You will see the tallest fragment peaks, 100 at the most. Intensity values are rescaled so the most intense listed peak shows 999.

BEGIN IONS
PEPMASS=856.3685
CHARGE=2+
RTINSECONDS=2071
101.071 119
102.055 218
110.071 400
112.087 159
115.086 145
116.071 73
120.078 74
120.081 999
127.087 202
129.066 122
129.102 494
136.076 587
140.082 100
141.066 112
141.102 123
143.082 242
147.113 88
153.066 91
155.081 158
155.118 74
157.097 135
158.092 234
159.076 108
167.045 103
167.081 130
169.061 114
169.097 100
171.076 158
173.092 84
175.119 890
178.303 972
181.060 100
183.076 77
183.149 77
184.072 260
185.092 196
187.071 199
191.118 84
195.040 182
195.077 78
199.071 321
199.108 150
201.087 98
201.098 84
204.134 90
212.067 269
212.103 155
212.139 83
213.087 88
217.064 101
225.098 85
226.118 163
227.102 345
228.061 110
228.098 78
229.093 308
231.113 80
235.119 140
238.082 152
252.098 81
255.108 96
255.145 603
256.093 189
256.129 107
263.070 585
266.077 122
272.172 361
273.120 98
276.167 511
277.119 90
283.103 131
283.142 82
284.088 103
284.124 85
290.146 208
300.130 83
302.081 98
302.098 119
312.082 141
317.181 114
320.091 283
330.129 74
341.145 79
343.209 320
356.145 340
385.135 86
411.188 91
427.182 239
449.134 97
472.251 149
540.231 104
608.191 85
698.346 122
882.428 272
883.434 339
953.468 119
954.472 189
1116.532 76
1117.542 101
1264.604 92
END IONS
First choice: M(ox)DGEFYAPSPEEAPR
Confidence: 99%
Also possible: none found
Elemental formula: C74H106N18O27S | Precursor mass error: +1.7 ppm | Cleavages seen: 11 of 14 | Taxon: Scylla paramamosain | Precursor neutral mass: 1710.722 Da | Order not fixed by the main ion series: M1-D2, P8-S9, P10-E11
Fragment annotation: 120.081 [immonium F], 175.119 [y1], 255.145 [y2-NH3], 136.076 [immonium Y], 263.070 [b2], 272.172 [y2], 356.145 [int. PEE], 199.071 [b2-CH4SO], 343.209 [y3], 320.091 [b3], 882.428 [y8], 427.182 [int. PEEA], 158.092 [y1-NH3], 102.055 [immonium E], 256.093 [b3-CH4SO], 112.087 [immonium R-NH3], 472.251 [y4], 698.346 [y6], 953.468 [y9], 302.098 [int. DGE], 256.129 [int. APS], 540.231 [int. PSPEE], 284.088 [int. DGE-H2O], 1117.542 [y10 iso1], 302.081 [b3-H2O], 449.134 [b4], 411.188 [int. PSPE], 385.135 [b4-CH4SO], 1116.532 [y10], 330.129 [int. EEA]

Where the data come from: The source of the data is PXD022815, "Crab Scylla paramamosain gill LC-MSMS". Origin (species): Scylla paramamosain. Protein digestion was performed with trypsin. Fragmentation was carried out by HCD, with Orbitrap Fusion Lumos as the instrument.